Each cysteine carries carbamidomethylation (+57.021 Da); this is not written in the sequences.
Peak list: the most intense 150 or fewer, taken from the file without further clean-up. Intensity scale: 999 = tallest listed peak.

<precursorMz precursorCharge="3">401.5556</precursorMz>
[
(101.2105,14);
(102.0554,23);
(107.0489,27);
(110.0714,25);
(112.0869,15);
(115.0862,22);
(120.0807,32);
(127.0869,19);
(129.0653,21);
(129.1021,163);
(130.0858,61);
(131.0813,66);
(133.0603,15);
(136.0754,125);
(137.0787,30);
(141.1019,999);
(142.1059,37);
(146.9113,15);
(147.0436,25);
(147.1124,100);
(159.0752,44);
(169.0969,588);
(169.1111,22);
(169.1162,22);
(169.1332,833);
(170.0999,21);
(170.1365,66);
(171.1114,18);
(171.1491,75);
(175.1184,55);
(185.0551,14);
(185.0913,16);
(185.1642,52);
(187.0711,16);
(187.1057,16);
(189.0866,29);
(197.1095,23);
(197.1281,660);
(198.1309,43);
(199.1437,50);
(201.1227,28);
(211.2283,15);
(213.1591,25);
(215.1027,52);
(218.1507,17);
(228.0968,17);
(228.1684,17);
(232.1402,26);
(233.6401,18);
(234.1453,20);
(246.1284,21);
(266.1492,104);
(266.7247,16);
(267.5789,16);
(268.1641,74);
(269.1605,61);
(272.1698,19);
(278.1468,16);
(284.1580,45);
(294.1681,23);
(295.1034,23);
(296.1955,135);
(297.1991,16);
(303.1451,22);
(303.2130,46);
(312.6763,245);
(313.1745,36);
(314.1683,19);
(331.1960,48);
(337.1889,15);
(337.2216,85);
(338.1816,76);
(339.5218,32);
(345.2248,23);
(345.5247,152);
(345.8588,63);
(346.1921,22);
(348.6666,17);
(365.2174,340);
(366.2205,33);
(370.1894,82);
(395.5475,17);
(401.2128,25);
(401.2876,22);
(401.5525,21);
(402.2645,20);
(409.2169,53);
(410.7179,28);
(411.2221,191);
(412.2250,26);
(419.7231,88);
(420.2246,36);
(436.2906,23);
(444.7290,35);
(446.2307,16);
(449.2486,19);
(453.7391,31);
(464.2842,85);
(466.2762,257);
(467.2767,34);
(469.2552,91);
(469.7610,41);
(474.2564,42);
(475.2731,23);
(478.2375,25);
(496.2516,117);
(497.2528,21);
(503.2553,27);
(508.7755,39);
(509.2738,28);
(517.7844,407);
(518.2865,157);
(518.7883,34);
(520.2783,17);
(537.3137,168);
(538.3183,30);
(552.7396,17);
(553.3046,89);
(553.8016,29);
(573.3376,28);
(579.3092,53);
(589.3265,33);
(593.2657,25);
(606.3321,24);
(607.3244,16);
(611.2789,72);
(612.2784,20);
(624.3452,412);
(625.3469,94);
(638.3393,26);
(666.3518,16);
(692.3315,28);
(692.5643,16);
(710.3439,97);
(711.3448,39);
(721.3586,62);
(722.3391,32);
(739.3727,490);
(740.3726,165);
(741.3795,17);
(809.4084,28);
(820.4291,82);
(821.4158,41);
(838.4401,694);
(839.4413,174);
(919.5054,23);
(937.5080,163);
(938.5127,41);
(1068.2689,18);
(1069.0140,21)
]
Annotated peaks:
a2: 141.1019
internal-PV-CO: 169.1332
y7: 838.4401
internal-PV: 197.1281
b2: 169.0969
y6: 739.3727
y5: 624.3452
y9 2+: 517.7844
b4: 365.2174
y3: 466.2762
y5 2+: 312.6763
internal-PVVD: 411.2221
y7 iso1: 839.4413
y4: 537.3137
y6 iso1: 740.3726
y1-H2O: 129.1021
y8: 937.5080
y9 2+ iso1: 518.2865
y9 3+: 345.5247
internal-PVV: 296.1955
imm. Y: 136.0754
b3: 266.1492
y1: 147.1124
y5 iso1: 625.3469
y8 2+: 469.2552
y10 2+: 553.3046
y7 2+: 419.7231
a4: 337.2216
b5: 464.2842
y7-H2O: 820.4291
y6 2+: 370.1894
internal-VV-CO: 171.1491
internal-APV: 268.1641
internal-PV-CO iso1: 170.1365
internal-SA-CO: 131.0813
y9 3+ iso1: 345.8588
y6-H2O: 721.3586
y4 2+: 269.1605
y1-NH3: 130.0858
b6: 579.3092
internal-VD: 215.1027
internal-VV: 199.1437
y2: 303.2130
internal-SA: 159.0752
internal-PV iso1: 198.1309
y8 iso1: 938.5127
y7-NH3: 821.4158
y8 2+ iso1: 469.7610
y9-H2O 2+: 508.7755
a2 iso1: 142.1059
y8 3+: 313.1745
y7 2+ iso1: 420.2246
y3 iso1: 467.2767
y9 2+ iso2: 518.7883
b4 iso1: 366.2205
y6-NH3: 722.3391
imm. Y iso1: 137.0787
y4 iso1: 538.3183
y10 2+ iso1: 553.8016
y7-H2O 2+: 410.7179
y9-H2O 2+ iso1: 509.2738
internal-PVVD iso1: 412.2250
internal-SAYR: 478.2375
y5-H2O: 606.3321
y8-H2O: 919.5054
a5: 436.2906
y9 3+ iso2: 346.1921
parent 3+: 401.5525
y3-NH3: 449.2486
internal-VVD: 314.1683
y3 2+: 233.6401
parent-H2O 3+: 395.5475
y6 iso2: 741.3795
internal-VD-CO: 187.1057
internal-PVV iso1: 297.1991
y5-NH3: 607.3244
imm. R-NH3: 112.0869
Possible sequences:
* PAPVVDSAYRK	very strong, 99%
Calculated monoisotopic mass: 1201.6455 Da
Precursor error: -0.5 ppm
Cleavages seen: 10 of 10
Taxon: Marchantia polymorpha
Neutral mass: 1201.645 Da
Stretches of unproven order: none

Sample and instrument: Taxonomy: Marchantia polymorpha. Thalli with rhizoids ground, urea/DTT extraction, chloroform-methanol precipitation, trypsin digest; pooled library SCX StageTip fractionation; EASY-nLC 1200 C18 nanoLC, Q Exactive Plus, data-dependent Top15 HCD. The sample: run type: fraction series; material: thallus with rhizoids; pooled conditions: Tak-1, Tak-2, Mpfer-1, Mpmri-1; extract: strong cation exchange fractionation; fraction: SCX fraction 7. Proteins were proteolysed with trypsin. These are HCD spectra acquired on Q Exactive Plus.